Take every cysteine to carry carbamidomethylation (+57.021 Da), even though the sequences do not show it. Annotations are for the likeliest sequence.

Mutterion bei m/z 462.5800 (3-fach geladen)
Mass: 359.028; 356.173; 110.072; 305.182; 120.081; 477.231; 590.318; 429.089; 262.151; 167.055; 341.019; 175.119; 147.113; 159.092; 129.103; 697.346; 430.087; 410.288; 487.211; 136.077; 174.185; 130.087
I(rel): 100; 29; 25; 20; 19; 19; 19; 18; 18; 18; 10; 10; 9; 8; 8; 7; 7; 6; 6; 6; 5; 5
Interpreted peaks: 110.07 = H immonium, 120.08 = F immonium, 129.10 = y1-H2O, 130.09 = y1-NH3, 147.11 = y1, 305.18 = y3, 356.17 = b3, 477.23 = y5, 487.21 = b4, 590.32 = y6, 697.35 = b6
Best hit: FAHMPLVLGDGTK (0.99)
Theoretical neutral mass: 1384.7173 Da; Matched intensity: 45%; Backbone bonds with an ion: 7 of 12; Order not fixed by the main ion series: F1-H3, P5-L6, G9-D10, G11-T12

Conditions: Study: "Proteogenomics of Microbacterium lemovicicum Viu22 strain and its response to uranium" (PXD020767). The specimen is from Microbacterium sp. LEw-1055. Sample details: strain: Viu22. Proteins were digested with trypsin. For these measurements the instrument was Q Exactive HF.